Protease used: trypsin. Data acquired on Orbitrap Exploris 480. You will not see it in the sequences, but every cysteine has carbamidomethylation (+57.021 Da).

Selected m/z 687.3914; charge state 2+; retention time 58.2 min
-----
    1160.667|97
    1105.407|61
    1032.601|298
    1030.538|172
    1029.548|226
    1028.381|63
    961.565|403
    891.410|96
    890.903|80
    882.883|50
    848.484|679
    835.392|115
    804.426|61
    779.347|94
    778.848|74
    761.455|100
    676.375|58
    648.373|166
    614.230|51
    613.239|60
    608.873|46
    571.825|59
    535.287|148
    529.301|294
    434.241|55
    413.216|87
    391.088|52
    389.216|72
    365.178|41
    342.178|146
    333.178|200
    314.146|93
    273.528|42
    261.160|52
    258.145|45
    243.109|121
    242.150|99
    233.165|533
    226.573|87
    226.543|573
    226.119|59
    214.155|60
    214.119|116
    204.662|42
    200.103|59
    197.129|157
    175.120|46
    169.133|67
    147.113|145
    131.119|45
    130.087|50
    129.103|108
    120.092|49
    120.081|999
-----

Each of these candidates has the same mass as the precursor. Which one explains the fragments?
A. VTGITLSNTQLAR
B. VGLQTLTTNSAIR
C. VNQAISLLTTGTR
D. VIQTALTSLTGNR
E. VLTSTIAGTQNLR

Select C (VNQAISLLTTGTR).

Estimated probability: 99%
Fragment assignments: y1 175.120; b2 214.119; internal-NQA 314.146; b3 342.178; b4 413.216; y4 434.241; y5 535.287; y11-H2O²⁺ 571.825; y6 648.373; y7 761.455; y8 848.484; y9 961.565; y10 1032.601; y11 1160.667
Further peaks fit a co-eluting peptide: FLQLCDDHPQQFPVGEK/3 at m/z 686.66, with y1 147.113; b2 261.160; y3 333.178; y5 529.301; y7 804.426; y9 1029.548